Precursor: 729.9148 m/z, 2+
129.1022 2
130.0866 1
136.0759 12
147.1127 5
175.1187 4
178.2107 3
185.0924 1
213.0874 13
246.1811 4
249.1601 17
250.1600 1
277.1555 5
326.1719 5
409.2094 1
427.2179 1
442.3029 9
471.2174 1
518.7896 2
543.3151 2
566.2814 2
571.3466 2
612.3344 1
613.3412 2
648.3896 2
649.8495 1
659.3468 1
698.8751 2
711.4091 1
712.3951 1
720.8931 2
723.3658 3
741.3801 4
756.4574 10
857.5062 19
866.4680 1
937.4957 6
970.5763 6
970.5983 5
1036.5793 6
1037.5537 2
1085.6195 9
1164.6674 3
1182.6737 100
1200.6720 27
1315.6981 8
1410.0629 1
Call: YLPDITGKEPVVK
Match probability: 99%
Other contenders: nothing close
Modified residues: none
Chemical formula: C68H111N15O20
Theoretical neutral mass: 1457.8130 Da
Precursor error: +1.4 ppm
Backbone bonds with an ion: 10 of 12
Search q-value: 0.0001
Observed mass: 1457.815 Da
Peak annotations: 147.1127 is y1; 246.1811 is y2; 442.3029 is y4; 571.3466 is y5; 756.4574 is y7; 857.5062 is y8; 970.5983 is y9; 1085.6195 is y10; 543.3151 is y10++; 1182.6737 is y11; 648.3896 is y12++; 277.1555 is b2; 129.1022 is y1-H2O; 130.0866 is y1-NH3; 1164.6674 is y11-H2O; 249.1601 is a2; 185.0924 is int(PD-CO); 213.0874 is int(PD); 326.1719 is int(LPD); 427.2179 is int(PDIT); 612.3344 is int(PDITGK); 136.0759 is imm Y

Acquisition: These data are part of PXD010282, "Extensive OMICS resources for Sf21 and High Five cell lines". The study's record names Spodoptera frugiperda and Trichoplusia ni. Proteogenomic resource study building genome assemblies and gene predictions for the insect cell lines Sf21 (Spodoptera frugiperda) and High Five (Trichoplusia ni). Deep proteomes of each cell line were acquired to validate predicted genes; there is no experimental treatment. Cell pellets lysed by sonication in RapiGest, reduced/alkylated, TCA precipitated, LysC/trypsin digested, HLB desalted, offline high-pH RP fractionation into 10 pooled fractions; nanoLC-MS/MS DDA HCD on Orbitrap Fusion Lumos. Peptides were generated by digestion with trypsin. Multiply charged fragments may be listed at their singly charged m/z, since the data were charge-deconvoluted.